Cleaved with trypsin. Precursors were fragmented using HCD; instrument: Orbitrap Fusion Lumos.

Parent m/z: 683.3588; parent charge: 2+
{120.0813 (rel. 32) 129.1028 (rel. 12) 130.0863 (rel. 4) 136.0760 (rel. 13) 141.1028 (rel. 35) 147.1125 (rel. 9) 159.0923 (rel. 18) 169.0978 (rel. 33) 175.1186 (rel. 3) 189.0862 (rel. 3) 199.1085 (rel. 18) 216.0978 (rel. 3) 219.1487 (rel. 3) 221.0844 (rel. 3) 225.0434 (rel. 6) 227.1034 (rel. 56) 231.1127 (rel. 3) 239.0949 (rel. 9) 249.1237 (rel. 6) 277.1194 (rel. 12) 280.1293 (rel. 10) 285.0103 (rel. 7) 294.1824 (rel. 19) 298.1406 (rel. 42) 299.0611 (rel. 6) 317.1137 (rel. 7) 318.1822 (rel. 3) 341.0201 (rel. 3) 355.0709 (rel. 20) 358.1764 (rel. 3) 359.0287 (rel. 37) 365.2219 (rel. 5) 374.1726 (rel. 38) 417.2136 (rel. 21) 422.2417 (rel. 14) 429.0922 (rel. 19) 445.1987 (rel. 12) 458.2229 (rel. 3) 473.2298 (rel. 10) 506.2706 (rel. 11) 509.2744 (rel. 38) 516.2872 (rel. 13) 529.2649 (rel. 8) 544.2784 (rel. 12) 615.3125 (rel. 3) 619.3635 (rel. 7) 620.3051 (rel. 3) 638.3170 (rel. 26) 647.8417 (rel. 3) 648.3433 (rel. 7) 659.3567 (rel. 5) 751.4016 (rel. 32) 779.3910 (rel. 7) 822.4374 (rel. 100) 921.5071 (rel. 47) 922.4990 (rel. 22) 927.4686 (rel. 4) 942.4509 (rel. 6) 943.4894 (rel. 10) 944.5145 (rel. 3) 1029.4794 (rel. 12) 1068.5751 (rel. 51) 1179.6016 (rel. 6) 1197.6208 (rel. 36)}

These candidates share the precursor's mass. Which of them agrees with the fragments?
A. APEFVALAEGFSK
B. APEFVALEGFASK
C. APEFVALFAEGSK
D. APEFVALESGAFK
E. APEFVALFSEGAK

APEFVALESGAFK, option D.

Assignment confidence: 99%
Annotated peaks: 120.0813 immonium F, 129.1028 y1-H2O, 130.0863 y1-NH3, 141.1028 a2, 147.1125 y1, 169.0978 b2, 199.1085 PE-CO internal, 216.0978 SGA internal, 227.1034 PE internal, 249.1237 EF-CO internal, 277.1194 EF internal, 280.1293 b3-H2O, 294.1824 y2, 298.1406 b3, 318.1822 FVA internal, 365.2219 y3, 374.1726 PEF internal, 422.2417 y4, 509.2744 y5, 516.2872 a5, 544.2784 b5, 615.3125 b6, 620.3051 y6-H2O, 638.3170 y6, 647.8417 y12²⁺, 751.4016 y7, 822.4374 y8, 921.5071 y9, 1068.5751 y10, 1179.6016 y11-H2O, 1197.6208 y11
Likely interfering peptide: STFSYC[Carbamidomethyl]LPSFR, charge 2, m/z 682.82; its peaks: 175.1186 y1, 189.0862 b2, 506.2706 y4, 779.3910 y6, 942.4509 y7, 1029.4794 y8